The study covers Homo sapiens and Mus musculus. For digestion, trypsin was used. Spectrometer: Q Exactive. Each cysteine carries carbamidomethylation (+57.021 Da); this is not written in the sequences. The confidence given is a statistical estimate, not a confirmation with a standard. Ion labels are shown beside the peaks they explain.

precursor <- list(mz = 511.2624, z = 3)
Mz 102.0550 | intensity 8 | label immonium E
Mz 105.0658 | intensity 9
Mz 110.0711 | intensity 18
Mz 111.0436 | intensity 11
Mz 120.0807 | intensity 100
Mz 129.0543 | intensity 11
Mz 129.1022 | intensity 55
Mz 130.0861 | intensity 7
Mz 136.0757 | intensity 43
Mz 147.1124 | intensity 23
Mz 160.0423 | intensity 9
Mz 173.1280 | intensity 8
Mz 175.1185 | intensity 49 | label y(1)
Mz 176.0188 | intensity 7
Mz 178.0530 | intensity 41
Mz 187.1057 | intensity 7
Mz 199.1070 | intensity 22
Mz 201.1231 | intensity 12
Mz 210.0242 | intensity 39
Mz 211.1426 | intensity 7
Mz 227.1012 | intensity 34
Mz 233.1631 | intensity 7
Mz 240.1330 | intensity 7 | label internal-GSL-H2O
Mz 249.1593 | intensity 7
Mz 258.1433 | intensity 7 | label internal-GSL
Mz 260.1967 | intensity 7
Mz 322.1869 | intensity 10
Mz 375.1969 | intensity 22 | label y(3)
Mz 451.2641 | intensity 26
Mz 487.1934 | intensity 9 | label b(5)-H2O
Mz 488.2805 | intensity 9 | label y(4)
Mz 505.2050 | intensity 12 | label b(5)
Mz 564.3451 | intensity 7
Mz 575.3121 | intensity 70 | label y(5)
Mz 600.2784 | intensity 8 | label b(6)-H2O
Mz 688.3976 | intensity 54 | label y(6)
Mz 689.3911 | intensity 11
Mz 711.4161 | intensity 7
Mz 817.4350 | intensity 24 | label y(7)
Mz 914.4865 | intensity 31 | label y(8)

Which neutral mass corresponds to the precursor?
1530.765 Da. Working: subtract the proton mass 1.00728 from the m/z, then multiply by 3.

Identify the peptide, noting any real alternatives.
{"SCGSLLPELSLAER": "confident, 99%"}
Another precursor seems to contribute: AHLVIEGTFIYLR (3+, m/z 511.29): 322.19 [b(3)], 451.26 [y(3)], 564.35 [y(4)], 711.42 [y(5)]